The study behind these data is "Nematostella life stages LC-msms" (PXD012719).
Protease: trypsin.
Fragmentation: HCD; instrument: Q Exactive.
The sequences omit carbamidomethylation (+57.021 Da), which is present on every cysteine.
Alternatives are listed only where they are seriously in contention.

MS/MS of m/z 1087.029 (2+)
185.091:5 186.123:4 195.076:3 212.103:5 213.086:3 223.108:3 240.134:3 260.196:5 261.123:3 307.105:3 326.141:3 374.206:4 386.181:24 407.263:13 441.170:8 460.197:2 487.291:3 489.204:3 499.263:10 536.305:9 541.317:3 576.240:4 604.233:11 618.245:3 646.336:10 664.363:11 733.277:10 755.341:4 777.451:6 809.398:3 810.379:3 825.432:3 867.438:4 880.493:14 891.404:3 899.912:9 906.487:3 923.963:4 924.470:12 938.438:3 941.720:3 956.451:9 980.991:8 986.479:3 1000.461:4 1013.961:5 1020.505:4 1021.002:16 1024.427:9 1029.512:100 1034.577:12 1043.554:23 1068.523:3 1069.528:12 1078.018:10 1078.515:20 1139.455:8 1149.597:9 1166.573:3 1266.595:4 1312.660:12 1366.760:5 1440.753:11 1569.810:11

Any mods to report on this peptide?
The answer is no.

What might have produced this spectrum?
DPNNYEKYDKEIQEFLK, probability 0.99

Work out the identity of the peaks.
[(1029.512, "y16^2"), (1078.515, "precursor-NH3^2"), (1021.002, "y16-NH3^2"), (407.263, "y3"), (1034.577, "y8"), (1312.660, "y10"), (604.233, "b5"), (1440.753, "y11"), (1569.810, "y12"), (664.363, "y5"), (1078.018, "precursor-H2O^2"), (733.277, "b6"), (1149.597, "y9"), (536.305, "y4"), (1024.427, "b8"), (441.170, "b4"), (980.991, "y15^2"), (1139.455, "b9"), (777.451, "y6"), (212.103, "internal PN"), (260.196, "y2"), (185.091, "a2"), (1013.961, "b16^2"), (923.963, "y14^2"), (1020.505, "y16-H2O^2"), (755.341, "b12^2"), (576.240, "a5"), (906.487, "y7"), (810.379, "b13-H2O^2"), (618.245, "internal PNNYE"), (195.076, "b2-H2O"), (489.204, "internal PNNY"), (213.086, "b2")]